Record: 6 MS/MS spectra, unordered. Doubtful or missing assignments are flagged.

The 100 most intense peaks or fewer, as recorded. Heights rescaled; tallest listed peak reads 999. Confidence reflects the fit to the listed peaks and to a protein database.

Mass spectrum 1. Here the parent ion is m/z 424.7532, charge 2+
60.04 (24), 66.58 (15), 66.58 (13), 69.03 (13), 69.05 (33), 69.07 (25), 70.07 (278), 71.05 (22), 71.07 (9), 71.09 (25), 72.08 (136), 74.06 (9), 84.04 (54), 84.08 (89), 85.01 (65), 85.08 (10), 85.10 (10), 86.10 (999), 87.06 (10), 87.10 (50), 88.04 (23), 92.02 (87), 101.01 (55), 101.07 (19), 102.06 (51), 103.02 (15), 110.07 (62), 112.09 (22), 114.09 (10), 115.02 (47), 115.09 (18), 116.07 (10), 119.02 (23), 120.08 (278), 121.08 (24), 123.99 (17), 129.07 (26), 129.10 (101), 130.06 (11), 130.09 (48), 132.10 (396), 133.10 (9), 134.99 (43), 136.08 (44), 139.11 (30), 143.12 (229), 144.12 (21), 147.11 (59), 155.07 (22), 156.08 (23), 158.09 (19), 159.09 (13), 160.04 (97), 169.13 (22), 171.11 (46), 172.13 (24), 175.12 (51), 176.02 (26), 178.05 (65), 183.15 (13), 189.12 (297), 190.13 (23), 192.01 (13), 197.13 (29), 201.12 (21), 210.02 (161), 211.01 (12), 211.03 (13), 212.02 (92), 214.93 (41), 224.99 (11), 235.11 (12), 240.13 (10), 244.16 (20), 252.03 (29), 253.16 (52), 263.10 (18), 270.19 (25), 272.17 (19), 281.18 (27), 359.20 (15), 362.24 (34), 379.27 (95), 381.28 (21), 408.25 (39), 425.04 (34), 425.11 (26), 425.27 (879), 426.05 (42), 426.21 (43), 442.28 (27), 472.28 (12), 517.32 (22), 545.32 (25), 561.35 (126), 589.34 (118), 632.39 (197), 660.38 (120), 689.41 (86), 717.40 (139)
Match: LRATFAGL
Confidence: 95%
Precursor mass error: +0.3 ppm
Source protein: Glutathione synthetase (GSS, P48637)
Species: Homo sapiens
Fragment matches: {"74.06": "immonium T", "86.10": "immonium L/I", "87.10": "immonium L/I isotope", "101.07": "int(AG-CO)", "112.09": "immonium R-NH3", "114.09": "y1-H2O", "120.08": "immonium F", "121.08": "immonium F isotope", "129.07": "int(AG)", "132.10": "y1", "133.10": "y1 isotope", "171.11": "y2-H2O", "189.12": "y2", "190.13": "y2 isotope", "253.16": "b2-NH3", "270.19": "b2", "359.20": "b7^2+", "442.28": "b4", "561.35": "a5", "589.34": "b5", "632.39": "a6", "660.38": "b6", "689.41": "a7", "717.40": "b7"}

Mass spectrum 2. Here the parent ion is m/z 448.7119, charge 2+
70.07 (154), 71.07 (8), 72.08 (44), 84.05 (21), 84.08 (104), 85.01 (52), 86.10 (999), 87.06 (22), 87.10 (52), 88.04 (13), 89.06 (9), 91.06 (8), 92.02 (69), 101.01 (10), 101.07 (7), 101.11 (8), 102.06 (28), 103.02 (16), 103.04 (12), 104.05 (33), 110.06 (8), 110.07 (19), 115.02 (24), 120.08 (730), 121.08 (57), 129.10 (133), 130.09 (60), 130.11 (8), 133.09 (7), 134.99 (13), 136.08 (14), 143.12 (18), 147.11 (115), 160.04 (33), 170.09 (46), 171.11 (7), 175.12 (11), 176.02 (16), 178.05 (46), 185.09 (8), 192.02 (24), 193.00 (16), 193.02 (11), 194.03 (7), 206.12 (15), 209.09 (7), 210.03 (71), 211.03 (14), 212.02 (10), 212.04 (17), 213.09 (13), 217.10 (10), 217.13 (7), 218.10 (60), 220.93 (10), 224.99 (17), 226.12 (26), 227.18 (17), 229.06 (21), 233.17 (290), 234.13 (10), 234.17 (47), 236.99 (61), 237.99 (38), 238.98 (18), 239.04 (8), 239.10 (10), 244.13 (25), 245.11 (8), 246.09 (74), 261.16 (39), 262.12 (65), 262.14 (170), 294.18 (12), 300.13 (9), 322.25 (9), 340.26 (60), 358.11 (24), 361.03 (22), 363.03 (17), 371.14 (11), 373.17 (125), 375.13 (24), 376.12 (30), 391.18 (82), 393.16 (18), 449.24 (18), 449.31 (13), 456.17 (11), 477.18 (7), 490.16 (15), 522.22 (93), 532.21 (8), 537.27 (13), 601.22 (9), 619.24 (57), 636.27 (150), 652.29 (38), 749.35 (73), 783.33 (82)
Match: LFNMEDK
Confidence: 99%
Precursor mass error: -1.9 ppm
Source protein: Bleomycin hydrolase (BLMH, Q13867)
Species: Homo sapiens
Fragment matches: {"84.05": "immonium E-H2O", "84.08": "immonium K-NH3", "86.10": "immonium L/I", "87.06": "immonium N", "87.10": "immonium L/I isotope", "88.04": "immonium D", "101.11": "immonium K", "102.06": "immonium E", "104.05": "immonium M", "120.08": "immonium F", "121.08": "immonium F isotope", "129.10": "y1-H2O", "130.09": "y1-NH3", "130.11": "y1-H2O isotope", "147.11": "y1", "218.10": "int(NM-CO)", "233.17": "a2", "234.13": "int(FN-CO)", "234.17": "a2 isotope", "244.13": "y2-H2O", "245.11": "y2-NH3", "246.09": "int(NM)", "261.16": "b2", "262.12": "int(FN)", "262.14": "y2", "373.17": "y3-H2O", "375.13": "int(NME)", "391.18": "y3", "393.16": "int(FNM)", "490.16": "int(NMED)", "522.22": "y4", "619.24": "y5-NH3", "636.27": "y5", "783.33": "y6"}

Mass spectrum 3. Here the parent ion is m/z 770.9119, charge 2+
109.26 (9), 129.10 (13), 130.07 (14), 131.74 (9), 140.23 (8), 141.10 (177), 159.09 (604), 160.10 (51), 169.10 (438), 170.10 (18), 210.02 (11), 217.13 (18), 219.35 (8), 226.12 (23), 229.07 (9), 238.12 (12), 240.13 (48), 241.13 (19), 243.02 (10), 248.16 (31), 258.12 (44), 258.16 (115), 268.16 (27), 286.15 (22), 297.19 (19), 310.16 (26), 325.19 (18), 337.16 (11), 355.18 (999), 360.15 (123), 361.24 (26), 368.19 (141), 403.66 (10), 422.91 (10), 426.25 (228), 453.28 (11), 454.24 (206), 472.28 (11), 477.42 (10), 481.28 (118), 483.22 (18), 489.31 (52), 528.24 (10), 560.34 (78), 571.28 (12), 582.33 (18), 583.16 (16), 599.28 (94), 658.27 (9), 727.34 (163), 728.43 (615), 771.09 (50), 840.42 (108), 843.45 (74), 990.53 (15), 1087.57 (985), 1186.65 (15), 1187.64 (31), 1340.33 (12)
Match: PAWVPFDPAAQITK
Confidence: 99%
Precursor mass error: +0.4 ppm
Source protein: Zinc-alpha-2-glycoprotein (AZGP1, P25311)
Species: Homo sapiens
Fragment matches: {"129.10": "y1-H2O", "141.10": "a2", "159.09": "immonium W", "160.10": "immonium W isotope", "169.10": "b2", "170.10": "b2 isotope", "240.13": "int(PAA)", "248.16": "y2", "258.12": "int(AW)", "258.16": "int(WV-CO)", "286.15": "int(WV)", "337.16": "b3-H2O", "355.18": "b3", "360.15": "int(PFD)", "361.24": "y3", "368.19": "int(PAAQ)", "426.25": "a4", "454.24": "b4", "472.28": "y4-NH3", "481.28": "int(PAAQI)", "489.31": "y4", "528.24": "int(PFDPA)", "560.34": "y5", "728.43": "y7", "843.45": "y8", "990.53": "y9", "1087.57": "y10", "1186.65": "y11"}

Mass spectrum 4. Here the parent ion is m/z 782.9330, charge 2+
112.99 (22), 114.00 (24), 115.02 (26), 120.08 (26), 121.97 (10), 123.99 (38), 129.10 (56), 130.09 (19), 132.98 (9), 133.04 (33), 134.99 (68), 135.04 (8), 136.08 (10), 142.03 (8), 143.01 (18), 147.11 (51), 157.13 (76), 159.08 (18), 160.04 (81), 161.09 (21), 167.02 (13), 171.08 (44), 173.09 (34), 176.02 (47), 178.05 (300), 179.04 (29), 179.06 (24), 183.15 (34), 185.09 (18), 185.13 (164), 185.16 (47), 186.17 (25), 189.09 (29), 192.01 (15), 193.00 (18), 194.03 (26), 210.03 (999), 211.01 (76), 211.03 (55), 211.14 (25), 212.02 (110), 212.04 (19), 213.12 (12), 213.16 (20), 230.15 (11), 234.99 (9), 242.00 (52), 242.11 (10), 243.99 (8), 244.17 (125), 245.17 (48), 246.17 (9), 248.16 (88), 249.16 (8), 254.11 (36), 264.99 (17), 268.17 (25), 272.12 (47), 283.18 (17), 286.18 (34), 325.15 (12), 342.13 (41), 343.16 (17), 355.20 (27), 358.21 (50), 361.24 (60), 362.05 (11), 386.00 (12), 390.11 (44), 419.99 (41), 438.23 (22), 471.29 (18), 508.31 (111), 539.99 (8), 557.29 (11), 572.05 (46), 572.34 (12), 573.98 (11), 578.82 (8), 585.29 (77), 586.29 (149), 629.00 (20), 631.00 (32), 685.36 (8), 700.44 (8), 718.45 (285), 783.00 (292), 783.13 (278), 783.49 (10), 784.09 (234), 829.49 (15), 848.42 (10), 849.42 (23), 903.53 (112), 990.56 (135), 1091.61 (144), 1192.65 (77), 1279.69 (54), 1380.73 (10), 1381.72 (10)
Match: IATSTTSGQPIFLTK
Confidence: 99%
Precursor mass error: +0.4 ppm
Source protein: Isoform 2 of Interleukin-36 beta (IL36B, Q9NZH7-2)
Species: Homo sapiens
Fragment matches: {"120.08": "immonium F", "129.10": "y1-H2O", "130.09": "y1-NH3", "147.11": "y1", "157.13": "a2", "185.13": "b2", "230.15": "y2-H2O", "248.16": "y2", "249.16": "y2 isotope", "268.17": "b3-H2O", "286.18": "b3", "355.20": "b4-H2O", "358.21": "int(PIF)", "361.24": "y3", "471.29": "int(PIFL)", "508.31": "y4", "557.29": "b6-H2O", "572.34": "int(PIFLT)", "700.44": "y6-H2O", "718.45": "y6", "903.53": "y8", "990.56": "y9", "1091.61": "y10", "1192.65": "y11", "1279.69": "y12", "1380.73": "y13"}

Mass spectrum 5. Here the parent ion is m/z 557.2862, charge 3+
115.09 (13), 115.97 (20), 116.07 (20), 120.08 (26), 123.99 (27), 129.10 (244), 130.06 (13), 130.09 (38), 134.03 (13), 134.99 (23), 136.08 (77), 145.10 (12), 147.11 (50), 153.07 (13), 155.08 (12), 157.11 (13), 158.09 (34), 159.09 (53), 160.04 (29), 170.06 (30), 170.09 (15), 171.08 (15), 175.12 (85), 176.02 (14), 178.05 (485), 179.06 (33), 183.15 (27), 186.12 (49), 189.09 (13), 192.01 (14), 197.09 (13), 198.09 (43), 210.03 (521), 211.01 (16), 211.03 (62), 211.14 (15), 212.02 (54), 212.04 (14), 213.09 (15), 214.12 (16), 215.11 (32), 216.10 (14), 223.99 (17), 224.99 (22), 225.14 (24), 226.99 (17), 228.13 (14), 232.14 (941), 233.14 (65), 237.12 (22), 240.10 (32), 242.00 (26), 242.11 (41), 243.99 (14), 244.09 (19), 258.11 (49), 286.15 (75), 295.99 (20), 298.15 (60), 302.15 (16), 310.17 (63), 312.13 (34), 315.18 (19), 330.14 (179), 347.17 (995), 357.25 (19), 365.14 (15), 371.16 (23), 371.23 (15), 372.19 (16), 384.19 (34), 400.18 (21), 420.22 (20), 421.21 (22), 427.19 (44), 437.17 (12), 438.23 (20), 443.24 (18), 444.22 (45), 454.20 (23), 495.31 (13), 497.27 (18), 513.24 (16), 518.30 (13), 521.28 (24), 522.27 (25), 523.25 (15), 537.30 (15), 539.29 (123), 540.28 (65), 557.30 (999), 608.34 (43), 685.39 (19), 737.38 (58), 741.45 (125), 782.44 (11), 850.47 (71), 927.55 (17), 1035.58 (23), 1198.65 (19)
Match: [+26.0157]-TNETYGKLEAVQYK
Confidence: 40%
Other contenders: anything else (prob. 60%)
Fragment matches: {"129.10": "y1-H2O", "130.09": "y1-NH3", "136.08": "immonium Y", "147.11": "y1", "214.12": "a2", "242.11": "b2", "310.17": "y2", "371.16": "b3", "420.22": "y3-H2O", "421.21": "y3-NH3", "438.23": "y3", "454.20": "b4-H2O", "518.30": "y9^2+", "523.25": "b9-NH3^2+", "537.30": "y4", "608.34": "y5", "737.38": "y6", "850.47": "y7", "1035.58": "y9", "1198.65": "y10"}

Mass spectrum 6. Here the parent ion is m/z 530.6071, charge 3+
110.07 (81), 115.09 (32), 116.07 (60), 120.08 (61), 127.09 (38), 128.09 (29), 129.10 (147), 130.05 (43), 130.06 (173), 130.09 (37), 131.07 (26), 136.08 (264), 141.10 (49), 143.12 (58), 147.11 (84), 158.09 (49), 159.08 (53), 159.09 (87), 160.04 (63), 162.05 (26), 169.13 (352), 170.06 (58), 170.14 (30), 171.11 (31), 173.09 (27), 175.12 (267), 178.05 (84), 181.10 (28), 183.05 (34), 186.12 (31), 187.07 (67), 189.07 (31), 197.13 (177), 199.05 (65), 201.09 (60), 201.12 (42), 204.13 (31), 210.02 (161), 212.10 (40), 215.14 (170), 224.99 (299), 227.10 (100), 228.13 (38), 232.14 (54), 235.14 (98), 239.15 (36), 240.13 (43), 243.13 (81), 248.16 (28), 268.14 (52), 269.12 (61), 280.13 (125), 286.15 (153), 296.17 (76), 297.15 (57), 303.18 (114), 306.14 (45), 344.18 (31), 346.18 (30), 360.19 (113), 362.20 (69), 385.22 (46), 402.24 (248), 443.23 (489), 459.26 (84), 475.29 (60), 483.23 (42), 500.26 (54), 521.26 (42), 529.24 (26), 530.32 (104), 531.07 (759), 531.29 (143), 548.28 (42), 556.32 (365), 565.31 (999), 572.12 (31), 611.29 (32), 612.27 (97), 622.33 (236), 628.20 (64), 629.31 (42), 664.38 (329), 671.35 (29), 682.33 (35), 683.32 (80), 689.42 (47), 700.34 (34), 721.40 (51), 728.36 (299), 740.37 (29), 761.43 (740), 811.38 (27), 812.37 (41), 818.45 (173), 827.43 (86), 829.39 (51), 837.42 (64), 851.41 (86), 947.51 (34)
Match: [+57.0215]-QKWEAEPVYVQR
Confidence: 40%
Other contenders: QK[+57.0215]WEAEPVYVQR (prob. 35%); anything else (prob. 25%)
The peaks do not settle the modification site.
Fragment matches under the best match: {"136.08": "immonium Y", "158.09": "a1", "159.09": "immonium W", "175.12": "y1", "286.15": "y2-NH3", "296.17": "b2-H2O", "297.15": "b2-NH3", "303.18": "y2", "360.19": "int(PVY)", "385.22": "y3-NH3", "402.24": "y3", "483.23": "b3-NH3", "500.26": "b3", "548.28": "y4-NH3", "565.31": "y4", "611.29": "b4-H2O", "612.27": "b4-NH3", "629.31": "b4", "664.38": "y5", "682.33": "b5-H2O", "683.32": "b5-NH3", "700.34": "b5", "761.43": "y6", "829.39": "b6"}

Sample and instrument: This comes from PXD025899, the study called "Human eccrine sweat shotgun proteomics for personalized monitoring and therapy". Source organism: Homo sapiens. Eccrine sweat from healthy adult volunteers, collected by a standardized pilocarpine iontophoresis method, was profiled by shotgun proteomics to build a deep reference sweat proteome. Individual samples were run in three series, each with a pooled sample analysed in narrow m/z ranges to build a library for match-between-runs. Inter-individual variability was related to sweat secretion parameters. Cleaved with trypsin. Measured on Q Exactive Plus. Multiply charged fragments may be listed at their singly charged m/z, since the data were charge-deconvoluted.